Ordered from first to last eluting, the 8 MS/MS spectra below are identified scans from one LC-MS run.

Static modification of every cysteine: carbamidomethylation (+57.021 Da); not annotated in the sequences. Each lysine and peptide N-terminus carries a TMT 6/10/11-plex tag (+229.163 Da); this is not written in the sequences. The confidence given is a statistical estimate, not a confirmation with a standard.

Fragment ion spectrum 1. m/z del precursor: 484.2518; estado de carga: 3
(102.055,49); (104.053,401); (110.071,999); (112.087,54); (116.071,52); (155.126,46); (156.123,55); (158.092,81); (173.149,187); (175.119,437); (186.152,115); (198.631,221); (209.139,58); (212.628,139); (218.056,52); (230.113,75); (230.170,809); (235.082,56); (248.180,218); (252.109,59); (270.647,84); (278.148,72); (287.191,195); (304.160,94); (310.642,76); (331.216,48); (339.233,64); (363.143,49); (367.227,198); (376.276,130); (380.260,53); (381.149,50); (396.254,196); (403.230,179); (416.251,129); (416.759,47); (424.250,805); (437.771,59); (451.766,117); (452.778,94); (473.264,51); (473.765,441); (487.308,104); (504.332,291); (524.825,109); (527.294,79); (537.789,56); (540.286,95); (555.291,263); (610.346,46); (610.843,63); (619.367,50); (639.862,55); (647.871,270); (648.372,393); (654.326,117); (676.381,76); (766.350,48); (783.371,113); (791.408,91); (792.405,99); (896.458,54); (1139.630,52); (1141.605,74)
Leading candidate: GHMLENHVER [0.99]
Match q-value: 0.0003; Taxon: Bos taurus; Residues whose order the peaks leave open: none
Fragment annotation:
110.07: imm(H)
230.17: whole tag
424.25: b2+
175.12: y1+
104.05: imm(M)
555.29: b3+
396.25: a2+
287.19: b1+
403.23: y3+
212.63: b2++
654.33: y5+
783.37: y6+
540.29: y4+
304.16: y2+
270.65: y4++
158.09: y1-NH3+
527.29: a3+
278.15: b3++
252.11: internal-NH
896.46: y7+
112.09: imm(R-NH3)
381.15: internal-ENH
102.06: imm(E)
363.14: internal-ENH-H2O
766.35: y6-NH3+

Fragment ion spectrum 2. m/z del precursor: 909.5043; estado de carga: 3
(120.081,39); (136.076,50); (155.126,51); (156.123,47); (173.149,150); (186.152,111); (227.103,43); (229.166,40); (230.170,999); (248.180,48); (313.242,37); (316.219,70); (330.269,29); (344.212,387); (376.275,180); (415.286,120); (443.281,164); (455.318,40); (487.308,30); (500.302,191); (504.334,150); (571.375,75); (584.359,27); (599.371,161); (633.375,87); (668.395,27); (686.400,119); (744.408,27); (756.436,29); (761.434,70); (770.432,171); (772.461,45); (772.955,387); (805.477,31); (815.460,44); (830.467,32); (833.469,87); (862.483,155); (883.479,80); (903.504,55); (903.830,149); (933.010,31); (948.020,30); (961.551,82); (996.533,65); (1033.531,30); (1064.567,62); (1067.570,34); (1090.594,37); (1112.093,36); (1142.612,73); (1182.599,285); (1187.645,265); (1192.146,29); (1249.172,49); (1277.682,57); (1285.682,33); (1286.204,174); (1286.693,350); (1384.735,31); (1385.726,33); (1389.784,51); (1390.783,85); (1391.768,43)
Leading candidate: NVGVSFYADKPEVTQEQK [0.99]
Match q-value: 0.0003; Residues whose order the peaks leave open: none
Fragment annotation:
230.17: whole tag
344.21: b1+
772.96: y9++
1182.60: b9+
1187.65: y8+
500.30: b3+
376.28: y1+
770.43: b10++
443.28: b2+
599.37: b4+
862.48: y5+
504.33: y2+
903.83: p-NH3+++
415.29: a2+
686.40: b5+
833.47: b6+
633.38: y3+
961.55: y6+
883.48: b12++
571.38: a4+
1142.61: y16++
761.43: y4+
316.22: a1+
996.53: b7+
1064.57: y14++
903.50: p-H2O+++
136.08: imm(Y)
815.46: b6-H2O+
227.10: internal-PE
455.32: internal-KP
120.08: imm(F)
1090.59: y7+
1112.09: b16++
1067.57: b8+
830.47: y10++
933.01: b13++
805.48: a6+
487.31: y2-NH3+
1192.15: y17++
668.40: b5-H2O+
744.41: y4-NH3+
584.36: internal-KPE

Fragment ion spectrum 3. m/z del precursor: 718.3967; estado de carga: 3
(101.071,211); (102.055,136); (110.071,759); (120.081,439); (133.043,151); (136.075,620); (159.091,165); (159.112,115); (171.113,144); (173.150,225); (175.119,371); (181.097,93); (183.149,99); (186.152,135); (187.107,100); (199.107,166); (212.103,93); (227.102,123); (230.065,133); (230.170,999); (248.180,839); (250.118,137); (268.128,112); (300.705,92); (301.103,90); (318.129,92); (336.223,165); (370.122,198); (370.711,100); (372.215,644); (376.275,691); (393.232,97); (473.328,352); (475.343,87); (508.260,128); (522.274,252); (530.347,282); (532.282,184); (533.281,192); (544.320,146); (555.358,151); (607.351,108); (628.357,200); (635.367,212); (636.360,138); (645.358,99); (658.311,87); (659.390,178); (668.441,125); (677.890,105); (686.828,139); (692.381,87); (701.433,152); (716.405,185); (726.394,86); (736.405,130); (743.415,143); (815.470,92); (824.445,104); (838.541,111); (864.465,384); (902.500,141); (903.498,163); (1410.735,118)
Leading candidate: RLEDPSSEGDGILGPIIR [0.90]
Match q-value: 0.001; Taxon: Bos taurus; Residues whose order the peaks leave open: R1-D4, P5-D10, G14-I17
Fragment annotation:
230.17: whole tag
372.22: b4++
175.12: y1+
555.36: y5+
743.42: b4+
686.83: b11++
102.06: imm(E)
668.44: y6+
1410.74: y14+
838.54: y8+
658.31: b10++
726.39: b4-NH3+

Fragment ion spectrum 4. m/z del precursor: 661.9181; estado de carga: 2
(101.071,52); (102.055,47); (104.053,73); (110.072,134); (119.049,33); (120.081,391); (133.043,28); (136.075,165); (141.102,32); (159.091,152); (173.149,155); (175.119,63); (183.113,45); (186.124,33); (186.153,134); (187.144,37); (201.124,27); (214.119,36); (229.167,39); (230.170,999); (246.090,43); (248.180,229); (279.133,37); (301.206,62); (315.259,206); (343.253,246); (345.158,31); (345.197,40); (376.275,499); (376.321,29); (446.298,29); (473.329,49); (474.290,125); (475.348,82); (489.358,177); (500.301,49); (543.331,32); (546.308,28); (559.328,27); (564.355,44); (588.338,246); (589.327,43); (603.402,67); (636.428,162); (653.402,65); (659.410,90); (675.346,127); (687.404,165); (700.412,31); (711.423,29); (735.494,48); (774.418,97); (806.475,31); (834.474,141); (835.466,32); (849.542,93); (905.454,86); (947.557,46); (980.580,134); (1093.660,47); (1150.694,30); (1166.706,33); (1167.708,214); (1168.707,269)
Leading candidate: LMNVFLK [0.99]
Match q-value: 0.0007; Taxon: Bos taurus; Residues whose order the peaks leave open: none
Fragment annotation:
230.17: whole tag
376.28: y1+
120.08: imm(F)
588.34: b3+
343.25: b1+
315.26: a1+
489.36: y2+
687.40: b4+
636.43: y3+
834.47: b5+
980.58: y6+
474.29: b2+
849.54: y5+
659.41: a4+
104.05: imm(M)
653.40: p-NH3++
735.49: y4+
947.56: b6+
246.09: internal-MN
214.12: internal-NV
186.12: internal-NV-CO
345.16: internal-MNV
806.48: a5+
446.30: a2+

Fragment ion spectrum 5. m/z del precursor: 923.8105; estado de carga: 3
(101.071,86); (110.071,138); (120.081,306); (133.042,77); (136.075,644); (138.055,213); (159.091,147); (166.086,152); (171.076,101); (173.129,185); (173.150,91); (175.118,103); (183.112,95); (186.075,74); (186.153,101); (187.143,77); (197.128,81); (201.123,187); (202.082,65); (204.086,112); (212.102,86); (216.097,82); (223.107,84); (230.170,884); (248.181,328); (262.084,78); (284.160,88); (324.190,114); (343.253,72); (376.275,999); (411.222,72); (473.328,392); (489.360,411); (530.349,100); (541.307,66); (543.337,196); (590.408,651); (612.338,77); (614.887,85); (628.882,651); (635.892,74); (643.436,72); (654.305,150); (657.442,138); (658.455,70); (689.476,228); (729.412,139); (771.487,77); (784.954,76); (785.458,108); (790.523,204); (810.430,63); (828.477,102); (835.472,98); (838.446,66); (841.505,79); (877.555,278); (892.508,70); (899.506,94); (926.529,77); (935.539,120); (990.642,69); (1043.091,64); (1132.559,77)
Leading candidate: ALEWVGGIDNDGDTYYNPALK [0.90]
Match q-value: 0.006; Taxon: Bos taurus; Residues whose order the peaks leave open: A1-E3, G6-Y16, P18-A19
Fragment annotation:
376.28: y1+
230.17: whole tag
136.08: imm(Y)
489.36: y2+
543.34: b3+
159.09: imm(W)
729.41: b4+
657.44: y4+
828.48: b5+
771.49: y5+

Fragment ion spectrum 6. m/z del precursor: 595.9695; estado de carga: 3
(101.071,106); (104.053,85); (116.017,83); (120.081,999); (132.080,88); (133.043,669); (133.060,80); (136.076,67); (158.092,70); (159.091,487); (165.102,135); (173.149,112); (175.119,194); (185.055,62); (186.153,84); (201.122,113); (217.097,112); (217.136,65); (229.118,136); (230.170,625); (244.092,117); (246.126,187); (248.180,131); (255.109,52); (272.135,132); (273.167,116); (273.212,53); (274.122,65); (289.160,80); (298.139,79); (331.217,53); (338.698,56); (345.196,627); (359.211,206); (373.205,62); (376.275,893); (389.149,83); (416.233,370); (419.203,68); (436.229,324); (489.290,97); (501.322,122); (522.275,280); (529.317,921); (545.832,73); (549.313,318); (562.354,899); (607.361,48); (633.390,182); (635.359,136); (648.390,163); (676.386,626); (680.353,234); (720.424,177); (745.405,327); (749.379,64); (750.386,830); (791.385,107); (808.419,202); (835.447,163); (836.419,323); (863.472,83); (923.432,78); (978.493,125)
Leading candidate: EYLDIDQMIFNR [0.90]
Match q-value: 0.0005; Residues whose order the peaks leave open: none
Fragment annotation:
120.08: imm(F)
750.39: b4+
230.17: whole tag
436.23: y3+
549.31: y4+
522.28: b2+
680.35: y5+
359.21: b1+
808.42: y6+
175.12: y1+
635.36: b3+
272.14: y2-NH3+
978.49: b6+
791.39: y6-NH3+
101.07: imm(Q)
104.05: imm(M)
863.47: b5+
289.16: y2+
923.43: y7+
158.09: y1-NH3+
419.20: y3-NH3+
136.08: imm(Y)
331.22: a1+
607.36: a3+

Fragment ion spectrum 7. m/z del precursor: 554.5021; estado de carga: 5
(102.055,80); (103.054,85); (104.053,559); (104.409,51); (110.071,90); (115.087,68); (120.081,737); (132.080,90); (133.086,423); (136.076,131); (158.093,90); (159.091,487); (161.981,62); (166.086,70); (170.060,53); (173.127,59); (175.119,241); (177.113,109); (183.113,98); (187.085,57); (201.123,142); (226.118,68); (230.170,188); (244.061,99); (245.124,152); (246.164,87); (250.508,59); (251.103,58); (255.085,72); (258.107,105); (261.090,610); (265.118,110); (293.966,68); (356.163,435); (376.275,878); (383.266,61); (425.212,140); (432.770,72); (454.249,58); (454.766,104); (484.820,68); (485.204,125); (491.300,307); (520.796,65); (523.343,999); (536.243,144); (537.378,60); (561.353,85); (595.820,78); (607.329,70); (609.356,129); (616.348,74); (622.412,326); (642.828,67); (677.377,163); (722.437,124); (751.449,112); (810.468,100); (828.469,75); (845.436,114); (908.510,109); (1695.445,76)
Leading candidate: IEHLWPQGPSTVDAAFLWDK [0.90]
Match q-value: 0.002; Taxon: Bos taurus; Residues whose order the peaks leave open: I1-H3, P6-G8, P9-D13, A14-L17
Fragment annotation:
376.28: y1+
120.08: imm(F)
159.09: imm(W)
491.30: y2+
230.17: whole tag
677.38: y3+
609.36: b3+
722.44: b4+
845.44: b13++
908.51: b5+
258.11: internal-DAA
454.77: b5++
110.07: imm(H)
102.06: imm(E)
595.82: b8++

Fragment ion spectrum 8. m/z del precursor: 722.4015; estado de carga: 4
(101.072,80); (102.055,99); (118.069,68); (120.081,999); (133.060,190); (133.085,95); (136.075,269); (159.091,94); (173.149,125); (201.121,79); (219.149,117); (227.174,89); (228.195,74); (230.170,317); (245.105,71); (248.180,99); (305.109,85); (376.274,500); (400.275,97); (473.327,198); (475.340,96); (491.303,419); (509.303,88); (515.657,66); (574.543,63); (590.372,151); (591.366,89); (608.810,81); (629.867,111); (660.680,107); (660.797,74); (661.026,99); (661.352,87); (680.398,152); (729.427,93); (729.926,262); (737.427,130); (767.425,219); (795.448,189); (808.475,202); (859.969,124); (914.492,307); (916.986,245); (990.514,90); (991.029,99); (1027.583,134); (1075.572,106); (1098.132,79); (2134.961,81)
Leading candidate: ATEEQLKTVMENFVAFVDK [0.99]
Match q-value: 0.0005; Taxon: Bos taurus; Residues whose order the peaks leave open: A1-K7
Fragment annotation:
120.08: imm(F)
376.27: y1+
491.30: y2+
230.17: whole tag
729.93: b9++
916.99: b12++
808.48: y5+
795.45: b10++
680.40: b8++
590.37: y3+
737.43: y4+
859.97: b11++
629.87: b7++
1075.57: b15++
102.06: imm(E)
990.51: b13++
101.07: imm(Q)
201.12: internal-TV

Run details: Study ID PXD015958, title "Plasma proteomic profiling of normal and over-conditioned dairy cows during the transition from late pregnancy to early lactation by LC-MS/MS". Origin (species): Bos taurus. The study asks how the plasma proteome of dairy cows changes during the transition from late pregnancy to early lactation, and whether it differs between over-conditioned (high body condition score) and normal cows. Plasma from 5 cows per group at days -49, +7 and +21 relative to calving was measured by TMT 10plex quantitative proteomics, with a pooled internal standard in each plex. Plasma proteins reduced (DTT), alkylated (IAA), acetone-precipitated, trypsin-digested, TMT 10plex labelled with a pooled internal standard (126); nano-LC C18 120 min gradient, Q Exactive Plus, positive mode, DDA Top8, HCD. Conditions of this sample: strain: Holstein; material: blood plasma. Protease: trypsin. MS used: Q Exactive Plus.